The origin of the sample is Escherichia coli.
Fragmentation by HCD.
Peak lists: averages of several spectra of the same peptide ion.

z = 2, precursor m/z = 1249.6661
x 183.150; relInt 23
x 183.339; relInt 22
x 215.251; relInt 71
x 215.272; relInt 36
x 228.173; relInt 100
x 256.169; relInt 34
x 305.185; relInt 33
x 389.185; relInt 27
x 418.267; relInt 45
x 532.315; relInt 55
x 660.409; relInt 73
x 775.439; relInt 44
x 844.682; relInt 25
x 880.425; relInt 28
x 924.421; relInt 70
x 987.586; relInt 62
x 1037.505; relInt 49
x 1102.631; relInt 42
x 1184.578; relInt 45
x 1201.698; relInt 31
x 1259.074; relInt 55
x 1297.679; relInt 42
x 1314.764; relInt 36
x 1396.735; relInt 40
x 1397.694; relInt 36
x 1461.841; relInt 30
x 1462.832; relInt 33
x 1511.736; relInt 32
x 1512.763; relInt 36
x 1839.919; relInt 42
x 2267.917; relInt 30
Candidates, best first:
1) (cam)-VVSGGTDNHLFLVDLVDKNLTGK	medium, 80%
2) VVSGGTDNH(cam)LFLVDLVDKNLTGK	very low, 15%
Same sequence; the site is what is uncertain.
Protein: Serine hydroxymethyltransferase (glyA, P0A825); Position in protein: 309-331; Species: Escherichia coli
Annotation, taking the likeliest candidate: 228.17 [a2], 256.17 [b2], 305.19 [y3], 418.27 [y4], 532.32 [y5], 660.41 [y6], 775.44 [y7], 924.42 [b9], 987.59 [y9], 1037.51 [b10], 1102.63 [y10], 1184.58 [b11], 1201.70 [y11], 1297.68 [b12], 1314.76 [y12], 1396.74 [b13], 1461.84 [y13], 1462.83 [y13+i], 1511.74 [b14], 1512.76 [b14+i]